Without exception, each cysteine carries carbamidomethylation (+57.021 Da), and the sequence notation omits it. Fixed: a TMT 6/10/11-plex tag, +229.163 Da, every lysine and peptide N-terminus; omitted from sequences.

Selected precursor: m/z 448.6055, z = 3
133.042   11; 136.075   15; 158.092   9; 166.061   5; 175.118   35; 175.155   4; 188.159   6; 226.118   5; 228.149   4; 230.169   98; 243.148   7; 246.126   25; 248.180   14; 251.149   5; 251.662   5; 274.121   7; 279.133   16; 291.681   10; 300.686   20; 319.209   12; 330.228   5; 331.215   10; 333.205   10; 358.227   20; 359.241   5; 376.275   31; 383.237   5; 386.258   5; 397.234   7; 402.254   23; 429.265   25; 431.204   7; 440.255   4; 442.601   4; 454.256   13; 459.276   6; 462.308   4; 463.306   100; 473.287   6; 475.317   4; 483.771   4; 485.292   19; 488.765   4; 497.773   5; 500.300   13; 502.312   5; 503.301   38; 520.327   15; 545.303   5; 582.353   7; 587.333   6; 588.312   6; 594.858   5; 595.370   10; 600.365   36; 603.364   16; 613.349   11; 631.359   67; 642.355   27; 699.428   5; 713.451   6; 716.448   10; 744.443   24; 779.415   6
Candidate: TATQLHSK
Est. probability: 99%
Theoretical neutral mass: 1342.7974 Da
Backbone bonds with an ion: 7 of 7
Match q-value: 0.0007
Protein match: Cyclin-dependent kinase 13 (CDK13, Q14004)
Residues: 670-677
Protein's organism: Homo sapiens
Observed mass: 1342.795 Da
Marked peaks: [(376.28, "y1 +K"), (463.31, "y2 +S"), (600.37, "y3 +H"), (300.69, "y3²⁺"), (713.45, "y4 +L"), (331.22, "b1 +T"), (402.25, "b2 +A"), (503.30, "b3 +T"), (631.36, "b4 +Q"), (744.44, "b5 +L"), (582.35, "y3-H2O"), (291.68, "y3-H2O²⁺"), (485.29, "b3-H2O"), (613.35, "b4-H2O"), (603.36, "a4"), (716.45, "a5"), (442.60, "precursor-H2O³⁺"), (251.15, "int LH"), (230.17, "cleaved tag")]

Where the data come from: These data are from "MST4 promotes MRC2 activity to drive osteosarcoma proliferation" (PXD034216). Derived from Homo sapiens. Sample conditions: strain: SaOS-2; material: osteosarcoma cells; tmt mix: MST4 overexpression and empty vector control, three replicates each. Cleaved with trypsin. Fragment spectra were generated by HCD and measured on Orbitrap Fusion.